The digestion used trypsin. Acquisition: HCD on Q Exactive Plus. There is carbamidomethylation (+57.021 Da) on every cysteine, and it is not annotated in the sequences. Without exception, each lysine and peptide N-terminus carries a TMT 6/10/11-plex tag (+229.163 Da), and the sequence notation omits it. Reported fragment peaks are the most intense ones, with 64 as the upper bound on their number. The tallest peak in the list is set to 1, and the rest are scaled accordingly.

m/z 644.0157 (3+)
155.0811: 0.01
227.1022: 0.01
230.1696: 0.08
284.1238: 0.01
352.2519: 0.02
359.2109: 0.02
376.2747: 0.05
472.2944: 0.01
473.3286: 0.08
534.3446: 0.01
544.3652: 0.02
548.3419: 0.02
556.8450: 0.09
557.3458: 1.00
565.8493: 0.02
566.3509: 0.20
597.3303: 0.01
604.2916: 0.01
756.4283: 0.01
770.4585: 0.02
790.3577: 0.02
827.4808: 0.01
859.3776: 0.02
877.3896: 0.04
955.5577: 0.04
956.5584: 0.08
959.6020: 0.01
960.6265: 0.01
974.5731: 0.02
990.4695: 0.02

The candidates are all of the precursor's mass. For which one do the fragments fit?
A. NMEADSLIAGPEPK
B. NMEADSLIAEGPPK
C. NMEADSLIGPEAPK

Answer: C (NMEADSLIGPEAPK).

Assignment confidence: very high
Peak assignments:
m/z 376.2747: y1
m/z 473.3286: y2
m/z 544.3652: y3
m/z 770.4585: y5
m/z 827.4808: y6
m/z 604.2916: b3
m/z 790.3577: b5
m/z 877.3896: b6
m/z 990.4695: b7
m/z 859.3776: b6-H2O
m/z 230.1696: tag ion